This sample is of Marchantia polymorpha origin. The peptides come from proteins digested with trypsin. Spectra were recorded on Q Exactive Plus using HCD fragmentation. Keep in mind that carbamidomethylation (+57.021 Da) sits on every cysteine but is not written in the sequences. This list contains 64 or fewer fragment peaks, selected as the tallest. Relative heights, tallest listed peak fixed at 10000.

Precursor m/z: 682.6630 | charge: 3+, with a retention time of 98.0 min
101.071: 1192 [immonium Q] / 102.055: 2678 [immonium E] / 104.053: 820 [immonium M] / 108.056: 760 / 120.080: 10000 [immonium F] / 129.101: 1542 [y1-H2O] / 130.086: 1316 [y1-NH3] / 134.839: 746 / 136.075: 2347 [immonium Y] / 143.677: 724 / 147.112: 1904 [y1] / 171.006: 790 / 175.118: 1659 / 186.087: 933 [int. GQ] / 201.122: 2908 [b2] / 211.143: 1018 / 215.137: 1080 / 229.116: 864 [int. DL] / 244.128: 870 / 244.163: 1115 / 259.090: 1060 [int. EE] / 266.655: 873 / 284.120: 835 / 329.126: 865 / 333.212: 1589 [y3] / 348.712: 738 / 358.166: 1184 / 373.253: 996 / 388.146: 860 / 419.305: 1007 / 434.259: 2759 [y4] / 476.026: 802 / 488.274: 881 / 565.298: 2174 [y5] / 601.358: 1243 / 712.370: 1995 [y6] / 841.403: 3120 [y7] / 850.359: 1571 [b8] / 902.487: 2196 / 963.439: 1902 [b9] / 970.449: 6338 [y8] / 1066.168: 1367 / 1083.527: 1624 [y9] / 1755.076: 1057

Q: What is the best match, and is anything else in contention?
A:
* VTGQAYDDLIEEFMTSVK: 99%

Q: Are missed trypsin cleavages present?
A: No.

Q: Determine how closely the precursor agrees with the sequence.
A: Calculated m/z 682.6627 implies an error of +0.4 ppm.

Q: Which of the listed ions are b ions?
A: b2, b8 and b9.

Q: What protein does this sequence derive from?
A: Malic enzyme (AXG93_2090s1030, A0A176W8J8), residues 254 to 271 (other genes whose proteins hold it: 1).